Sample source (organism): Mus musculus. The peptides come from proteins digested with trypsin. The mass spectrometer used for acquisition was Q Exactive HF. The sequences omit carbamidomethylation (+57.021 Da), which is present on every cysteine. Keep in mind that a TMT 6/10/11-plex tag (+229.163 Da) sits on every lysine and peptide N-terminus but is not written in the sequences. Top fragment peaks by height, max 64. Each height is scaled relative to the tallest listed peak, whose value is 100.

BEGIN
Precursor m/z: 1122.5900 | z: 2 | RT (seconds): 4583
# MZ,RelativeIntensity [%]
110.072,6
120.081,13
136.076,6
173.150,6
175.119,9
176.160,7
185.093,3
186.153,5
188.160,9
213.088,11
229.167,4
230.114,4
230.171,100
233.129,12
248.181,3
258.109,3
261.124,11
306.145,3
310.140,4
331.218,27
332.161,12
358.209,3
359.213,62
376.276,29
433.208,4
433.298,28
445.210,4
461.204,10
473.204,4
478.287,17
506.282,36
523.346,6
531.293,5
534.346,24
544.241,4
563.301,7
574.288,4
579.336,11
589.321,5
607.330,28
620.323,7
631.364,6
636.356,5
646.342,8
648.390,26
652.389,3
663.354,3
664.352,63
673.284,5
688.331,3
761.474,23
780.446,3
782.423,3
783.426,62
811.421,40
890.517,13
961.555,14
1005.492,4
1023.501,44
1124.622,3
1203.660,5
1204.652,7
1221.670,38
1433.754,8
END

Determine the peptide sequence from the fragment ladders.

The precursor sits at m/z 1122.5900 with charge 2+, so the neutral mass is 2243.165 Da.

y series, C-terminal residue first, counted from water plus a proton (19.018):
y1 376.276: +357.258 = K(+229.16)
y2 433.298: +57.022 = G
y3 534.346: +101.048 = T
y4 648.390: +114.044 = N
y5 761.474: +113.084 = L/I
y6 890.517: +129.043 = E
y7 961.555: +71.038 = A
y8 1124.622: +163.067 = Y
y9 1221.670: +97.048 = P
y11 1433.754: +212.084 = possibly D + P (order not shown)
From the last y ion up to MH+: 810.42 = a stretch of undetermined residues

b ladder (N-terminus first), start = proton (1.007):
b1 359.213: +358.206 = E with the terminal +229.16
b2 506.282: +147.069 = F
b3 607.330: +101.048 = T
b4 664.352: +57.022 = G
b5 811.421: +147.069 = F
b7 1023.501: +212.080 = possibly D + P (order not shown)

Sequence with mass gaps: EFTGF{212.080}PYAELNTGK. I and L are not distinguished.

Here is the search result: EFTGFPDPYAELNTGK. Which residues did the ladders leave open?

The gap of 212.080 is PD, calculated 212.080.
Total: 2243.152 Da calculated, 2243.165 Da from the precursor.

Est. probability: 99%
Assigned peaks: 376.276: y1; 433.298: y2; 534.346: y3; 648.390: y4; 761.474: y5; 890.517: y6; 961.555: y7; 1124.622: y8; 1221.670: y9; 1433.754: y11; 359.213: b1; 506.282: b2; 607.330: b3; 664.352: b4; 811.421: b5; 1023.501: b7; 631.364: y4-NH3; 1203.660: y9-H2O; 1204.652: y9-NH3; 589.321: b3-H2O; 646.342: b4-H2O; 1005.492: b7-H2O; 331.218: a1; 478.287: a2; 579.336: a3; 636.356: a4; 783.426: a5; 185.093: int. PD-CO; 213.088: int. PD; 233.129: int. PY-CO; 261.124: int. PY; 306.145: int. FTG; 310.140: int. PDP; 332.161: int. PYA; 461.204: int. PYAE; 473.204: int. PDPY; 544.241: int. PDPYA; 574.288: int. PYAEL; 673.284: int. PDPYAE; 688.331: int. PYAELN; 120.081: Imm-F; 136.076: Imm-Y; 230.171: tag ion